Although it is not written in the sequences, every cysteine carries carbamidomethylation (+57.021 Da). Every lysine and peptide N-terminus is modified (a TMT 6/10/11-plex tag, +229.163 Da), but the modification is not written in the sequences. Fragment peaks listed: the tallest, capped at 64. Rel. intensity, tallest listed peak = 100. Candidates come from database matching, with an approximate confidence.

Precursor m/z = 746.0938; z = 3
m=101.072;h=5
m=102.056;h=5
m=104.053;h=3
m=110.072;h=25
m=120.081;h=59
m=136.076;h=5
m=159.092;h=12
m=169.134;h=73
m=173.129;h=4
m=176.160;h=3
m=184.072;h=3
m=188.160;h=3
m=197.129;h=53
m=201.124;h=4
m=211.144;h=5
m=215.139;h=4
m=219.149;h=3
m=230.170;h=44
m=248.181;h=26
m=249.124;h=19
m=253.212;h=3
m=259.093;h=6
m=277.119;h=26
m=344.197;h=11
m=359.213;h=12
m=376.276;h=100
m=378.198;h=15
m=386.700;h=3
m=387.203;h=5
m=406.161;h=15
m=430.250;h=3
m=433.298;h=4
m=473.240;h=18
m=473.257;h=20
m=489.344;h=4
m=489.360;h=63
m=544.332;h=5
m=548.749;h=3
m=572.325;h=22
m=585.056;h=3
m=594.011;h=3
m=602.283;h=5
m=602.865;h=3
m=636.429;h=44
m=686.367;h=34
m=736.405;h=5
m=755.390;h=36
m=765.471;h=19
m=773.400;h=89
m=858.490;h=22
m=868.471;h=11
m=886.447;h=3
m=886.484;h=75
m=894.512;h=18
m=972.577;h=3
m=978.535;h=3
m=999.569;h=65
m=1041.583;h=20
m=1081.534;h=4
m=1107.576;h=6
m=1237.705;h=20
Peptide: ENVNSLLPVFEEFLK
Certainty: 99%
Mods: only the fixed ones
Molecular formula: C99[13C]8H168N20[15N]2O29
Theoretical neutral mass: 2235.2557 Da
Precursor mass error: +1.7 ppm
Intensity explained: 86%
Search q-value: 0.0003
Taxon: Homo sapiens
Observed mass: 2235.260 Da
Fragment matches:
376.28	y1
773.40	b5
886.48	b6
169.13	int(PV-28)
999.57	b7
489.36	y2
120.08	imm. F
197.13	int(PV)
230.17	whole tag
636.43	y3
755.39	b5-18
686.37	b4
277.12	int(FE)
858.49	a6
572.33	b3
473.26	b2
1237.71	y8
1041.58	y6
765.47	y4
249.12	int(FE-28)
473.24	int(PVFE)
894.51	y5
406.16	int(FEE)
359.21	b1
868.47	b6-18
344.20	int(PVF)
259.09	int(EE)
211.14	int(LP)
602.28	int(PVFEE)
544.33	a3
102.06	imm. E
173.13	int(SL-28)
201.12	int(SL)

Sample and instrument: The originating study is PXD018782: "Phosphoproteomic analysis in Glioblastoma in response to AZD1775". The sample was obtained from Homo sapiens. Proteolysis was carried out with trypsin. Fragmentation type: HCD.